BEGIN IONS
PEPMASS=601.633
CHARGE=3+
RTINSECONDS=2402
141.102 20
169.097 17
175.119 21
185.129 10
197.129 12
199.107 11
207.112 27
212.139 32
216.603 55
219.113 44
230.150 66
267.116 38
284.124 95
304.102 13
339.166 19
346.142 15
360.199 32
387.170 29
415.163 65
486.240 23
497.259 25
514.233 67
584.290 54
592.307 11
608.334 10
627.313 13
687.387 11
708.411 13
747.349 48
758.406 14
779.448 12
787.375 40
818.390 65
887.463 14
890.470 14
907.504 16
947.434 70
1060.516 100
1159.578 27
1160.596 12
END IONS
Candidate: TKPADMVIEAYSHGQR (confidence 0.99)
Formula: C77H123N23O25S | Monoisotopic mass: 1801.8781 Da | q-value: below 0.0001
Explained peaks: internal-PA-28 (141.102), internal-PA (169.097), y(1) (175.119), b(2)-18 (212.139), b(2) (230.150), internal-PAD (284.124), internal-DMV (346.142), y(3) (360.199), internal-PADM (415.163), y(4) (497.259), internal-PADMV (514.233), y(5) (584.290), internal-PADMVI (627.313), y(6) (747.349), y(14)(2+) (787.375), y(7) (818.390), y(8) (947.434), y(9) (1060.516), y(10) (1159.578)

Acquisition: The material is from Bos taurus. Sample details: material: anterior pituitary; treatment: high plane of nutrition; time: 21 weeks of age. Digestion protease: trypsin. Spectra from Q Exactive HF, fragmentation method HCD.